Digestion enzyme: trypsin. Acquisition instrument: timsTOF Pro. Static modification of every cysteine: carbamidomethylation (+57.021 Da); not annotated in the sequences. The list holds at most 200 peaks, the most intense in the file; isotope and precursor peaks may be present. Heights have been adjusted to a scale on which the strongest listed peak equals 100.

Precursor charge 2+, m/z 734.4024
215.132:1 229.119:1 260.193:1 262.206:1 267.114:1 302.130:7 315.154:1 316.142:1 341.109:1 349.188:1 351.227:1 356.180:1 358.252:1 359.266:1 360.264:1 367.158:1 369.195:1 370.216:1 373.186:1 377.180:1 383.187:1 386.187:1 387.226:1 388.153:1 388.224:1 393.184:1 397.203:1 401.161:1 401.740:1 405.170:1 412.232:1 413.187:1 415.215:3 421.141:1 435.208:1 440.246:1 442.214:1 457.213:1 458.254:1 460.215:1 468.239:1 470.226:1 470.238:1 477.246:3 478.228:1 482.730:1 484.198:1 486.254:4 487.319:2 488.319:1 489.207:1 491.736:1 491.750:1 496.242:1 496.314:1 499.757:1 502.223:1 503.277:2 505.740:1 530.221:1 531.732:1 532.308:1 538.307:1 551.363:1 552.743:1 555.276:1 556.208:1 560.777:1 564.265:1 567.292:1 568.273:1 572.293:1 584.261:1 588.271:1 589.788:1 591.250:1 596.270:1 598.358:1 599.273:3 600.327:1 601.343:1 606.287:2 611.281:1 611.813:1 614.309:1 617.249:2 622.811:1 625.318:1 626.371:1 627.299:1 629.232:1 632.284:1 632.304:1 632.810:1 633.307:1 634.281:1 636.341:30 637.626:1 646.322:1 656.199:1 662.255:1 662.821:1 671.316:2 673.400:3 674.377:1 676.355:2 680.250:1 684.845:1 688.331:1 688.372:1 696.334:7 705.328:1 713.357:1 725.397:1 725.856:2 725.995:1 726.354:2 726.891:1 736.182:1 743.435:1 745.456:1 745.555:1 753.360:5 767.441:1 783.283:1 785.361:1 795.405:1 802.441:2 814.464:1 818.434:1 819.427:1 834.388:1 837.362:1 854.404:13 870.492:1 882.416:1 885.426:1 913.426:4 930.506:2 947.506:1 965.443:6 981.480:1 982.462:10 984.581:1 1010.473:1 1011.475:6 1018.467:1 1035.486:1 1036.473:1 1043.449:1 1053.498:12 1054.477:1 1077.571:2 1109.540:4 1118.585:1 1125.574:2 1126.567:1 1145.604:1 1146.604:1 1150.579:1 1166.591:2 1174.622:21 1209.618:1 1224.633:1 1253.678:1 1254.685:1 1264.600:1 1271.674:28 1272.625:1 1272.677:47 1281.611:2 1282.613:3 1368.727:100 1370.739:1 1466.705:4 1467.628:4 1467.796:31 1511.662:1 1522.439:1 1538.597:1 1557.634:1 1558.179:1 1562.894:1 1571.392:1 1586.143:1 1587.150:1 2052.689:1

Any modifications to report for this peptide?
No modifications to list.

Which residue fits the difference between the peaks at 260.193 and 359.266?
Measured gap 99.073 versus residue mass 99.068: a match to valine (V).

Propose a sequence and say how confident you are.
VPPPFQEWQVIK 99%

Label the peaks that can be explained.
y2 at 260.193 | y3 at 359.266 | y4 at 487.319 | y5 at 673.400 | y6 at 802.441 | y7 at 930.506 | y8 at 1077.571 | y9 at 1174.622 | y10 at 1271.674 | y10^2 at 636.341 | y11 at 1368.727 | b5 at 538.307 | b7 at 795.405 | b8 at 981.480 | b9 at 1109.540 | y11-17^2 at 676.355 | precursor-18^2 at 725.397 | precursor at 1467.796 | int. PFQ at 373.186 | int. PPFQ at 470.238 | int. PPPFQ at 567.292 | int. FQEW at 591.250 | int. PPPFQE at 696.334 | int. PPFQEW at 785.361 | y4+i at 488.319
Likely also present: SVDLAQTFEQMAK, charge 2, m/z 734.36; its peaks: y3 at 349.188 | b4 at 415.215 | y4 at 477.246 | b5 at 486.254 | y5 at 606.287 | b6 at 614.309 | y6 at 753.360 | y7 at 854.404 | y8 at 982.462 | y9 at 1053.498 | y10 at 1166.591 | y11 at 1281.611